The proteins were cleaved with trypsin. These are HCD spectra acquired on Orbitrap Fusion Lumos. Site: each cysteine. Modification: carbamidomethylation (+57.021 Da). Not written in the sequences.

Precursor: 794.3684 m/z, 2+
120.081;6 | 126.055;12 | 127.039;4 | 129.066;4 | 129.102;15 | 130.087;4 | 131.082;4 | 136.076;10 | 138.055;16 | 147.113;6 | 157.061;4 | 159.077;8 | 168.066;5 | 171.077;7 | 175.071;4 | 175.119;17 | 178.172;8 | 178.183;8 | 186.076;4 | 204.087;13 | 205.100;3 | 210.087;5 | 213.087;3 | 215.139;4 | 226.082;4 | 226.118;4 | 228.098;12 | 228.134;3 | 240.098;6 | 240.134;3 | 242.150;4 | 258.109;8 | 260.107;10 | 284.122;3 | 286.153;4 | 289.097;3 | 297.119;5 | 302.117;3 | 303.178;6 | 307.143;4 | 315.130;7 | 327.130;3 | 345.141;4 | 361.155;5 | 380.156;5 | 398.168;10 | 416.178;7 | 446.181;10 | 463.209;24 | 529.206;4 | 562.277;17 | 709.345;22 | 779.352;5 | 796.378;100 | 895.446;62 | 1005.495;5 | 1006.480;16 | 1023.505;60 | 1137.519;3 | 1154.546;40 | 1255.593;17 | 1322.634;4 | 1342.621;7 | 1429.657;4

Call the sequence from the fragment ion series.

Given a precursor m/z of 794.3684 and a charge of 2+, the neutral mass equals 1586.722 Da.

y series read C-terminus first; origin at water plus a proton (19.018):
y1 175.119: +156.101 = R
y2 303.178: +128.059 = Q
y3 463.209: +160.031 = C(+57.02)
y4 562.277: +99.068 = V
y5 709.345: +147.068 = F
y6 796.378: +87.033 = S
y7 895.446: +99.068 = V
y8 1023.505: +128.059 = Q
y9 1154.546: +131.041 = M
y10 1255.593: +101.047 = T
y11 1342.621: +87.028 = S
y12 1429.657: +87.036 = S
From the last y ion up to MH+: 158.07 = a gap, perhaps A + S, or G + T

From these steps alone: (158.07 Da)SSTMQVSFVCQR.

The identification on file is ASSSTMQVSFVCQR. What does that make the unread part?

Gap 158.07 -> AS (158.069)
Calculated mass 1586.718 Da; observed 1586.722 Da.

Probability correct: 0.99
Fragment assignments:
- 175.119: y1 +R
- 303.178: y2 +Q
- 463.209: y3 +C
- 562.277: y4 +V
- 709.345: y5 +F
- 796.378: y6 +S
- 895.446: y7 +V
- 1023.505: y8 +Q
- 1154.546: y9 +M
- 1255.593: y10 +T
- 1342.621: y11 +S
- 1429.657: y12 +S
- 159.077: b2 +AS
- 286.153: y2-NH3
- 446.181: y3-NH3
- 779.352: y6-NH3
- 1005.495: y8-H2O
- 1006.480: y8-NH3
- 1137.519: y9-NH3
- 228.098: b3-H2O
- 315.130: b4-H2O
- 416.178: b5-H2O
- 131.082: a2
- 157.061: internal SS-H2O
- 175.071: internal SS
- 228.134: internal QV
- 260.107: internal MQ
- 289.097: internal CQ
- 361.155: internal TMQ
- 120.081: F immonium